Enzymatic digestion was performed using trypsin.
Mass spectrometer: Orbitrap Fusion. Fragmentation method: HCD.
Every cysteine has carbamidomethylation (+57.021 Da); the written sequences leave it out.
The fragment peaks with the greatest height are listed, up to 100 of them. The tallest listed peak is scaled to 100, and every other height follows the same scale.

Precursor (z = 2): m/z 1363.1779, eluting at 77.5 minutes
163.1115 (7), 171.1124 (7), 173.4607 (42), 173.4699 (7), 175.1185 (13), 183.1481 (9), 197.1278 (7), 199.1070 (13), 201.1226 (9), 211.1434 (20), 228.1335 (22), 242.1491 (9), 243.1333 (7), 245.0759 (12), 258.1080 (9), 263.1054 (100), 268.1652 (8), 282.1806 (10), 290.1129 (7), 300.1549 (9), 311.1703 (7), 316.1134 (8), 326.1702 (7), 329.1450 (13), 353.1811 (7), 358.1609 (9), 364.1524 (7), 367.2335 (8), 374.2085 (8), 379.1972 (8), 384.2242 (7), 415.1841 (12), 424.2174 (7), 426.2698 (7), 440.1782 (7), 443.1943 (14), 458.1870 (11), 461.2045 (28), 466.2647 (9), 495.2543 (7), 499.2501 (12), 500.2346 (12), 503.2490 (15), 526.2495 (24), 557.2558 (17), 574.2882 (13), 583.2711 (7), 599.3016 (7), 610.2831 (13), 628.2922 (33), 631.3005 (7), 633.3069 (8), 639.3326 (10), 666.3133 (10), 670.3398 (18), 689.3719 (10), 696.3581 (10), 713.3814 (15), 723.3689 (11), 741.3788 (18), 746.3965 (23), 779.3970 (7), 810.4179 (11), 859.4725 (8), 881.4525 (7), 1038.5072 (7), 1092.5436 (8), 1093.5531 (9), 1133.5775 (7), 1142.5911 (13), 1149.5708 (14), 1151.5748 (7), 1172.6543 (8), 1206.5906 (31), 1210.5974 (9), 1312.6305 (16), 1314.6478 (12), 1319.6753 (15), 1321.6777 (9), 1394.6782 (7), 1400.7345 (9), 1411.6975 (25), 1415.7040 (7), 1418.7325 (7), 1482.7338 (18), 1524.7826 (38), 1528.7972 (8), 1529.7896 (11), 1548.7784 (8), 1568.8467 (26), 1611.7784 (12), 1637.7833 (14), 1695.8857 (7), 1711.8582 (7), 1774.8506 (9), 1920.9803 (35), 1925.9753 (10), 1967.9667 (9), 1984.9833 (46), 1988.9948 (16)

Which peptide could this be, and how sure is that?
AAADELGLPLYEYLGGPNAHVLPTPM(ox)
Confidence: very strong
Close rivals: none close

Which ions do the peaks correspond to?
263.1054 = y2; 364.1524 = y3; 461.2045 = y4; 574.2882 = y5; 810.4179 = y7; 881.4525 = y8; 1092.5436 = y10; 1149.5708 = y11; 1206.5906 = y12; 1319.6753 = y13; 1482.7338 = y14; 1611.7784 = y15; 1774.8506 = y16; 1984.9833 = y18; 329.1450 = b4; 458.1870 = b5; 628.2922 = b7; 741.3788 = b8; 199.1070 = y2-CH4SO; 300.1549 = y3-CH4SO; 443.1943 = y4-H2O; 1142.5911 = y12-CH4SO; 1418.7325 = y14-CH4SO; 1920.9803 = y18-CH4SO; 1967.9667 = y18-NH3; 440.1782 = b5-H2O; 610.2831 = b7-H2O; 723.3689 = b8-H2O; 713.3814 = a8; 228.1335 = internal-LGG; 258.1080 = internal-AAD; 268.1652 = internal-GLP; 316.1134 = internal-ADE; 358.1609 = internal-DEL; 374.2085 = internal-PLY; 415.1841 = internal-DELG; 503.2490 = internal-PLYE; 666.3133 = internal-PLYEY; 779.3970 = internal-PLYEYL; 1093.5531 = y10 13C

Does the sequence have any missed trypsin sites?
Zero.

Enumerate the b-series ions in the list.
b4, b5, b7 and b8.